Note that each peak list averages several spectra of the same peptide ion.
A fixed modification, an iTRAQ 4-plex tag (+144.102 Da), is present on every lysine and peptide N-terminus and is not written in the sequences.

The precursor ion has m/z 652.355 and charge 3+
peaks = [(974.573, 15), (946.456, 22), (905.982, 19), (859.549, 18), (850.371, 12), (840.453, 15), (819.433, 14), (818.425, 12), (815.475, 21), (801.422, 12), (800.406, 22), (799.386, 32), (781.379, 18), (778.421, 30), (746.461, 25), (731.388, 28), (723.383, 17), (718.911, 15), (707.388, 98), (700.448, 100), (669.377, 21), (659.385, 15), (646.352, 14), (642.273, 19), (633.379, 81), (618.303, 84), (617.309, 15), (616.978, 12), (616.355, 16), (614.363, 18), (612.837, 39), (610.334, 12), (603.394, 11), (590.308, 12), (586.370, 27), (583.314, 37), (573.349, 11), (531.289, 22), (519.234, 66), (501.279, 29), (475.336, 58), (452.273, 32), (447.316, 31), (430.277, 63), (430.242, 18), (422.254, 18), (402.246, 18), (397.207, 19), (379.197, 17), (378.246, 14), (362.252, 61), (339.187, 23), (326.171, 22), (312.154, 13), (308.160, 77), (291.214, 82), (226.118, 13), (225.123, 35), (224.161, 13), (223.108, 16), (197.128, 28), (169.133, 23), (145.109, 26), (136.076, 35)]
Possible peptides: {"MNEVISYDLIGEKR": "99%"}
Theoretical neutral mass: 1954.0437 Da | Intensity explained: 36% | Cleavages seen: 10 of 13 | Residues whose order the peaks leave open: N2-E3, G11-E12, K13-R14
Fragment ions: 136.076 (imm(Y)), 145.109 (cleaved tag), 224.161 (y2^2), 430.277 (y6^2), 447.316 (y2), 519.234 (b3), 590.308 (a4), 612.837 (y9^2), 616.355 (y4-NH3), 618.303 (b4), 633.379 (y4), 646.352 (precursor-H2O^3), 669.377 (y10^2), 718.911 (y11^2), 731.388 (b5), 746.461 (y5), 800.406 (b6-H2O), 801.422 (b6-H2O iso1), 818.425 (b6), 840.453 (y13^2), 859.549 (y6), 974.573 (y7)

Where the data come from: Derived from Plasmodium falciparum. How were the ions fragmented? By HCD.